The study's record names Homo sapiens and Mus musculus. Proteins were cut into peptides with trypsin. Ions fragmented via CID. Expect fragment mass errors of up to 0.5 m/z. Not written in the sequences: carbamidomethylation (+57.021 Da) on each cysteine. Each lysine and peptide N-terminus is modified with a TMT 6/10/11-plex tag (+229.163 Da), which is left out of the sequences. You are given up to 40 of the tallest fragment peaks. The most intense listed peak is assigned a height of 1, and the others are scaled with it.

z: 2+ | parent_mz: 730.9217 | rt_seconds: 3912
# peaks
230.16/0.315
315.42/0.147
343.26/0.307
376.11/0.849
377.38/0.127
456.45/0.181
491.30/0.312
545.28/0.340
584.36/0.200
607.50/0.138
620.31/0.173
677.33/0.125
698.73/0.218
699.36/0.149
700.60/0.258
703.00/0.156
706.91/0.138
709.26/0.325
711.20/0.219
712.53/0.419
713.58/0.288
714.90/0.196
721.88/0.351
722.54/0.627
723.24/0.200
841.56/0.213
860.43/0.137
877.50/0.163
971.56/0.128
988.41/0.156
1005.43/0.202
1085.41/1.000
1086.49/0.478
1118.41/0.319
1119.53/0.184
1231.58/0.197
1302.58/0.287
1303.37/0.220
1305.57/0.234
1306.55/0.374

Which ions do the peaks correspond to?
ion	m/z
a1+	315.42
b1+	343.26
y1+	376.11
b2+	456.45
y2+	491.30
b3+	584.36
y3+	620.31
b4+	712.53
p-H2O++	721.88
b5+	841.56
y5-NH3+	860.43
y5+	877.50
y6-NH3+	988.41
y6+	1005.43
b7+	1085.41
b7+ M+1	1086.49
y7+	1118.41
y7+ M+1	1119.53

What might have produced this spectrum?
LLQQEEDK
ID confidence: 0.99